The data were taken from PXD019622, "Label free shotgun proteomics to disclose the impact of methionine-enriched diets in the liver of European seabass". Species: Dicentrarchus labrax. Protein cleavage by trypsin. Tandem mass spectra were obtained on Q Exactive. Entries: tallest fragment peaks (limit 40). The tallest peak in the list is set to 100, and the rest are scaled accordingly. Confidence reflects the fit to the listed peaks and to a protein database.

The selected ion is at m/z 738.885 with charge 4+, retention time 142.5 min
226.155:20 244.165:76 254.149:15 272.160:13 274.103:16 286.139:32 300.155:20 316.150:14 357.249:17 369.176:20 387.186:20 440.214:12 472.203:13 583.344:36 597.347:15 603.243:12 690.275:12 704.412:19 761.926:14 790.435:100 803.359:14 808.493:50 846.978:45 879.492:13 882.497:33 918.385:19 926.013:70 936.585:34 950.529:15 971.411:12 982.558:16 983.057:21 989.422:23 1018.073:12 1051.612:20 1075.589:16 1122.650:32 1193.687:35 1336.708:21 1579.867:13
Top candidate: ADLGDMSLDALSALGDTLAADKPKPELPK (confident, 99%)
Calculated mass: 2951.5162 Da; Matched intensity: 90%; Cleavages seen: 21 of 28; Measured neutral mass: 2951.511 Da
Assigned peaks:
y2-H2O: 226.155
y2: 244.165
a3: 272.160
internal GDT: 274.103
internal DLG: 286.139
b3: 300.155
internal SLD: 316.150
y3: 357.249
internal SLDA: 387.186
b5: 472.203
y5: 583.344
y11++: 597.347
b6: 603.243
b7: 690.275
y13++: 704.412
y14++: 761.926
y15++: 790.435
b8: 803.359
y7: 808.493
y16++: 846.978
y17++: 882.497
b9: 918.385
y18++: 926.013
y8: 936.585
b10-H2O: 971.411
y19++: 982.558
y19++ 13C: 983.057
b10: 989.422
y20++: 1018.073
y9: 1051.612
y21++: 1075.589
y10: 1122.650
y11: 1193.687
y15: 1579.867